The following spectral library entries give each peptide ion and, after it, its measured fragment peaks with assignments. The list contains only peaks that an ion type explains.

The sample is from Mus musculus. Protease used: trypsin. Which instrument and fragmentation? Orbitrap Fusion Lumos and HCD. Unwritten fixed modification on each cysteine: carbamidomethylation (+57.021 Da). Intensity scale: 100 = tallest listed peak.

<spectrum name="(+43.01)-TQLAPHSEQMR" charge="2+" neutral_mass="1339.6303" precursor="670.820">
<moz>145.061 158.093 175.119 207.122 235.119 242.151 255.109 273.119 358.209 369.176 386.203 394.178 433.700 434.215 442.705 457.245 478.224 590.285 632.288 650.299 661.823 662.313 787.352 866.387 867.377 884.405 938.421 955.441 1068.531</moz>
<int>2 2 5 2 6 2 42 20 7 2 27 10 4 5 20 2 6 6 2 12 2 2 7 2 4 100 2 30 13</int>
<label>"b1" "y1-NH3" "y1" "int. PH-CO" "int. PH" "int. QL" "b2-H2O" "b2" "a3" "b3-NH3" "b3" "y6^2+" "y7-H2O^2+" "y3" "y7^2+" "b4" "y8^2+" "y10-NH3^2+" "y5-H2O" "y5" "p-H2O^2+" "p-NH3^2+" "y6" "y7-H2O" "y7-NH3" "y7" "y8-NH3" "y8" "y9"</label>
</spectrum>
Posterior probability: 90%

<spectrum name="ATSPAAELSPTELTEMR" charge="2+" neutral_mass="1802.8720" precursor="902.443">
<moz>169.098 185.092 240.134 306.157 369.176 610.292 772.884 976.470 1063.510 1176.609 1305.639 1376.683 1447.707 1544.763</moz>
<int>15 11 19 10 13 8 22 86 100 37 40 26 12 10</int>
<label>"int. PA" "int. SP" "int. PAA" "y2" "int. PAAE" "b7-H2O" "y14^2+" "y8" "y9" "y10" "y11" "y12" "y13" "y14"</label>
</spectrum>
Posterior probability: 99%